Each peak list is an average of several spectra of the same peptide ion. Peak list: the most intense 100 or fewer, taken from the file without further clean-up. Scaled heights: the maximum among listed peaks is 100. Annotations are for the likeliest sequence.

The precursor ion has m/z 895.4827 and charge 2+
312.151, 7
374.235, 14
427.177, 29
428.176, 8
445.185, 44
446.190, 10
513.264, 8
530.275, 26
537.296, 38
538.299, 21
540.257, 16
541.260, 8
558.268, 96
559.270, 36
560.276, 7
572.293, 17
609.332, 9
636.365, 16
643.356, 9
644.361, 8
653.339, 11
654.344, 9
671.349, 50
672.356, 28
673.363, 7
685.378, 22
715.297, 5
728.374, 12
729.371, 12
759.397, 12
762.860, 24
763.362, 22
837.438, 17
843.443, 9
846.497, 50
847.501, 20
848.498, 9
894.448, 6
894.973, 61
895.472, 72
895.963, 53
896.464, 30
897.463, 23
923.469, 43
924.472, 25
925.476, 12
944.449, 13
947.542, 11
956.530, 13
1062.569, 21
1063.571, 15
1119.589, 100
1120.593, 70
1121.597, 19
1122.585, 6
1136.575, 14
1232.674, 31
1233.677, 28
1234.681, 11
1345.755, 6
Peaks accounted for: y(3) = 374.235; y(4) = 537.296; y(5) = 636.365; y(7) = 846.497; y(8) = 947.542; y(9) = 1062.569; y(10) = 1119.589; y(11) = 1232.674; y(12) = 1345.755; b(4) = 445.185; b(5) = 558.268; b(6) = 671.349; b(7) = 728.374; b(9) = 944.449; b(4)-H2O = 427.177; b(5)-H2O = 540.257; b(6)-H2O = 653.339; b(11)-H2O = 1136.575; a(5) = 530.275; a(6) = 643.356; precursor++ = 895.472; b(4)-H2O isotope = 428.176; b(4) isotope = 446.190; y(4) isotope = 538.299; b(5)-H2O isotope = 541.260; b(5) isotope = 559.270; b(5) 2nd isotope = 560.276; b(6)-H2O isotope = 654.344; b(6) isotope = 672.356; b(6) 2nd isotope = 673.363; b(7) isotope = 729.371; y(7) isotope = 847.501; y(7) 2nd isotope = 848.498; precursor++ isotope = 895.963; precursor++ 2nd isotope = 896.464; y(9) isotope = 1063.571; y(10) isotope = 1120.593; y(10) 2nd isotope = 1121.597; y(10) 3rd isotope = 1122.585; y(11) isotope = 1233.677; y(11) 2nd isotope = 1234.681
Peptide call: DVTELIGN(deam)TPLVYLNK
Reliability: very high, 99%
Not ruled out: none close
Formula: C81H132N18O27; Calculated mass: 1788.9509 Da; Matched intensity: 76%; Backbone bonds with an ion: 9 of 15; Source protein: Cysteine synthase (P80608); Residues: 11-26; Taxon: Zea mays

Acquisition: Organism(s): Zea mays. Fragmented using CID.